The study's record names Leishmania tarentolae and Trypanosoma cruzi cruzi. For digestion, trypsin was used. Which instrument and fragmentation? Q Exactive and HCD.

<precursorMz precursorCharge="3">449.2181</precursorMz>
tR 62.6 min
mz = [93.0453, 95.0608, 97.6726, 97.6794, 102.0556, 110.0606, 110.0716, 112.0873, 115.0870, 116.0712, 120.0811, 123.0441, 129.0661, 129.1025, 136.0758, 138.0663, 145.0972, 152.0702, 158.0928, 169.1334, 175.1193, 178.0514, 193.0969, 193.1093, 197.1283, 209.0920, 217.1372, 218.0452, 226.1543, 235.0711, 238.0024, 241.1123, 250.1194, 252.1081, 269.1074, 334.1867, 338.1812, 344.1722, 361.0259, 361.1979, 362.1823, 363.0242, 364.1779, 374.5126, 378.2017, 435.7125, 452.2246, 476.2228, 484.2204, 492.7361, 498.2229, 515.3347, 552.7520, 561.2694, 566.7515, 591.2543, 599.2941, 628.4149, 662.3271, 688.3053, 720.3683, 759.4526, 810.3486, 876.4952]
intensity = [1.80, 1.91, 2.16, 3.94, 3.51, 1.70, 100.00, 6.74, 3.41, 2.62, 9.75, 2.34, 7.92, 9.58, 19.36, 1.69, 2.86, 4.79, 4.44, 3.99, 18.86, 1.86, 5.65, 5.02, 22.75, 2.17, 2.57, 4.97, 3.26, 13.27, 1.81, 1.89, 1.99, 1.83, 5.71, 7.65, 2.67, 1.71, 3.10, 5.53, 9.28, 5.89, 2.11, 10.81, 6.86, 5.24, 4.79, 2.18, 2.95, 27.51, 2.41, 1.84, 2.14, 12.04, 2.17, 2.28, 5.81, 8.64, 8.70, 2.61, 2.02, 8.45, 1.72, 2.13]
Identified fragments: y1 at 175.1193; y2 at 338.1812; y3 at 452.2246; y4 at 599.2941; y5^2 at 378.2017; y6^2 at 435.7125; y7^2 at 492.7361; y8^2 at 561.2694; y8^3 at 374.5126; b3 at 362.1823; b4 at 476.2228; b5 at 591.2543; y1-17 at 158.0928; y7-17^2 at 484.2204; y8-17^2 at 552.7520; b3-18 at 344.1722; a2 at 197.1283; a3 at 334.1867; int. HN at 252.1081; immonium H at 110.0716; immonium R-17 at 112.0873; immonium F at 120.0811; immonium Y at 136.0758
Putative IDs: {"[Gln->pyro-Glu]-QIHNDRFNYR": 0.99}
Error: +0.1 ppm; Bonds covered: 8 of 9; Residues whose order the peaks leave open: Q1-I2